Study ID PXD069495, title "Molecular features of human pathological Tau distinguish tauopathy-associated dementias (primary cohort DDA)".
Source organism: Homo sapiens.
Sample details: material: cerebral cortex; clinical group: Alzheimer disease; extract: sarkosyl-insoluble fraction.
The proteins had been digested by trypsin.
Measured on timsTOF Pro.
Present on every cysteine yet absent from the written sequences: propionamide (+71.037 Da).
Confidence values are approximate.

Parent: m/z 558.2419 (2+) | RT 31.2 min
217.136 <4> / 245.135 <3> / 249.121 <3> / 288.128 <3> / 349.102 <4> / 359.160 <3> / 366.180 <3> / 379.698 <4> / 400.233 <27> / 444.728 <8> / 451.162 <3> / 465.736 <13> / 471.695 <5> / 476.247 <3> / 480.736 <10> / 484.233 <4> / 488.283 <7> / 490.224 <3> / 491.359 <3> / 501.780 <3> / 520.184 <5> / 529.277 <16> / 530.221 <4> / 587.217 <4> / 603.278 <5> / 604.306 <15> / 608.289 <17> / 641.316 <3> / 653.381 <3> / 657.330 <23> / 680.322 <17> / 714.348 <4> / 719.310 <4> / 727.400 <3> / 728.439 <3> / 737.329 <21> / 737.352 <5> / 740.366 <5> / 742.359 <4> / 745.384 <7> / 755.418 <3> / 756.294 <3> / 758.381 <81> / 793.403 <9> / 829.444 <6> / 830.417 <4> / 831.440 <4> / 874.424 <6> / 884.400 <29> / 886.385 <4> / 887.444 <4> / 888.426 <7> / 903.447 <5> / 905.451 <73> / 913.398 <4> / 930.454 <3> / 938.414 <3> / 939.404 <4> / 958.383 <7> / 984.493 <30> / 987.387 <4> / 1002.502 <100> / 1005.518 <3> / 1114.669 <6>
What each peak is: 608.289 [y4] | 737.329 [y5 +E] | 884.400 [y6 +F] | 719.310 [y5-H2O]
Call: GCFECCIK
Probability: 90%
Elemental formula: C46H74N12O14S3; Monoisotopic mass: 1114.4610 Da; Share of listed intensity explained: 10%; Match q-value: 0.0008; Measured neutral mass: 1114.469 Da